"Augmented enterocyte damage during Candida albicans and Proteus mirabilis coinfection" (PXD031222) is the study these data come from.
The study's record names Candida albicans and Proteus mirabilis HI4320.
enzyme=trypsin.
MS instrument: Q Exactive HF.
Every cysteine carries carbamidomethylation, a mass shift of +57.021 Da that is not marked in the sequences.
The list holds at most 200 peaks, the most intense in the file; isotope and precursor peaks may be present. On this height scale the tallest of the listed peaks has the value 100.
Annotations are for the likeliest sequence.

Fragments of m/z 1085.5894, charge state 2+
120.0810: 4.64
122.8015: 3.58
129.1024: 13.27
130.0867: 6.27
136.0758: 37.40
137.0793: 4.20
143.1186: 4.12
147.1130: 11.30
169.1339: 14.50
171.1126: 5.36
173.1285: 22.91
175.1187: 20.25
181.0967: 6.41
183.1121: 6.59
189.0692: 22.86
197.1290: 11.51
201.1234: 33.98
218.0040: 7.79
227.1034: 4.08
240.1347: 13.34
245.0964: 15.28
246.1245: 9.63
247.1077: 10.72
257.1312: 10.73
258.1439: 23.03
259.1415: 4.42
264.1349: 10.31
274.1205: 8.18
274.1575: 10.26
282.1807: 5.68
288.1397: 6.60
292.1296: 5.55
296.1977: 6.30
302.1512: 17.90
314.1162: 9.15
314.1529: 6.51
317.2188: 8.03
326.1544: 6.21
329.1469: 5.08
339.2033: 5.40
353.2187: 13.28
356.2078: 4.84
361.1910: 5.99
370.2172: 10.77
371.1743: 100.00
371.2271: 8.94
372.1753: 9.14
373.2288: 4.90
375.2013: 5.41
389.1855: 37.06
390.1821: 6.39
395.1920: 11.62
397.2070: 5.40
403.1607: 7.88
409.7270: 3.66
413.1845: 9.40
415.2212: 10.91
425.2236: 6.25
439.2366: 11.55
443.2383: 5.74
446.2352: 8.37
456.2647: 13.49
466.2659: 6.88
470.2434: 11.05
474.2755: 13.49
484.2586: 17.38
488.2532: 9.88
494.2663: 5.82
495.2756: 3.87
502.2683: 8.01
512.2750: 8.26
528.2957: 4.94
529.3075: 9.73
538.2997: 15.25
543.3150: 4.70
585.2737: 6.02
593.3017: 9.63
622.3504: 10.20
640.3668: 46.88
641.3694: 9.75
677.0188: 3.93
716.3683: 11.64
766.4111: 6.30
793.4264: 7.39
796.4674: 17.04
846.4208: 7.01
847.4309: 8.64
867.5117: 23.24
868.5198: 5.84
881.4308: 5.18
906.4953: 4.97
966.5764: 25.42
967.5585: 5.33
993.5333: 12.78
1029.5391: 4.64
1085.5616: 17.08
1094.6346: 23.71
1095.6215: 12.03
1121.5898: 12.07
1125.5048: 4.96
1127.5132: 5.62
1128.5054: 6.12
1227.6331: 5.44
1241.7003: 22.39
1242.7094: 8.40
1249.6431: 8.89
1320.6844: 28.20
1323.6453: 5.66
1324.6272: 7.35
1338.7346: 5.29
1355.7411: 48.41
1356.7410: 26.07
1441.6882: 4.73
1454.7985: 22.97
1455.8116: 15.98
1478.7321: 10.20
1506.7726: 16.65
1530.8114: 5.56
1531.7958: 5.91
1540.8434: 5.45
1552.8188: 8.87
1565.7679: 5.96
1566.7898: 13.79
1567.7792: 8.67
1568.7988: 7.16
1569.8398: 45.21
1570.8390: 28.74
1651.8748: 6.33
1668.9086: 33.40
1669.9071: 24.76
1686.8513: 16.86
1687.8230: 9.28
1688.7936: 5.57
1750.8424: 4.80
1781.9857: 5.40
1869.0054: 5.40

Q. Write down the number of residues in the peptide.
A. Peptide length = 20 residues.

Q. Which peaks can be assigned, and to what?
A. 147.1130: y1; 317.2188: y3; 543.3150: y5; 640.3668: y6; 796.4674: y7; 867.5117: y8; 966.5764: y9; 1094.6346: y10; 1241.7003: y11; 1355.7411: y12; 1569.8398: y14; 1668.9086: y15; 1781.9857: y16; 189.0692: b2; 302.1512: b3; 389.1855: b4; 502.2683: b5; 716.3683: b7; 1530.8114: b14; 129.1024: y1-H2O; 130.0867: y1-NH3; 622.3504: y6-H2O; 1552.8188: y14-NH3; 1651.8748: y15-NH3; 371.1743: b4-H2O; 484.2586: b5-H2O; 274.1575: a3; 361.1910: a4; 474.2755: a5; 143.1186: int. GI-CO; 171.1126: int. GI; 173.1285: int. IS-CO; 183.1121: int. IS-H2O; 201.1234: int. IS; 227.1034: int. PE; 240.1347: int. GIS-H2O; 258.1439: int. GIS; 329.1469: int. DVN; 371.2271: int. GISI; 395.1920: int. PPEA; 397.2070: int. PEAV; 415.2212: int. SIVD; 120.0810: F immonium; 372.1753: b4-H2O isotope; 641.3694: y6 isotope; 868.5198: y8 isotope; 1242.7094: y11 isotope; 1356.7410: y12 isotope; 1570.8390: y14 isotope; 1669.9071: y15 isotope

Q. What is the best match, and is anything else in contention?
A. MGISIVDVNFQVARPPEAVK
Probability correct: 0.99
Other contenders: none
Likely also present: QYEPM(ox)SVAQQSLSLFAAER, charge 2, m/z 1086.03; its peaks: 175.1187: y1; 292.1296: b2; 375.2013: y3; 446.2352: y4; 593.3017: y5; 793.4264: y7; 993.5333: y9; 1121.5898: y10; 1320.6844: y12